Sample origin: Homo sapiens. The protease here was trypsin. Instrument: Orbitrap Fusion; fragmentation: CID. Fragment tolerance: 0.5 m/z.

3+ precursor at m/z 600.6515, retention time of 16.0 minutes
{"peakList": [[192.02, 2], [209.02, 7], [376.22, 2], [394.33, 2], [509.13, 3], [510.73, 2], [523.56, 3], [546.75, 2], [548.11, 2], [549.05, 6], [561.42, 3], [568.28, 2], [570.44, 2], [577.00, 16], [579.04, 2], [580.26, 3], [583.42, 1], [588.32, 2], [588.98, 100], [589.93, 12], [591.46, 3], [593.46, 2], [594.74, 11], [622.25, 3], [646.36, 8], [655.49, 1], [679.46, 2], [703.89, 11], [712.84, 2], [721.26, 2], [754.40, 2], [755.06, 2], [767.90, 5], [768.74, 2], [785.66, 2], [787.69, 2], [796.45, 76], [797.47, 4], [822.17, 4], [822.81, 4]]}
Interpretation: AHGQDLGTAGSC(cam)LRK(tmt) - very strong
Chemical formula: C71[13C]4H127N24[15N]O24S
Monoisotopic mass: 1798.9311 Da
Precursor mass error: +0.9 ppm
Matched intensity: 46%
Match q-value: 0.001
From protein: Collagen alpha-1(IV) chain (COL4A1, P02462)
Location: 1482-1496
Measured neutral mass: 1798.933 Da
Residues the ladder does not order: Q4-D5, T8-R14
Peaks accounted for: [(796.45, "y13++"), (577.00, "y14+++"), (703.89, "y11++ or b14-H2O++"), (594.74, "precursor-H2O+++"), (646.36, "y10++"), (209.02, "b2"), (767.90, "y12++"), (561.42, "y8++"), (622.25, "b6"), (509.13, "b5"), (376.22, "y1")]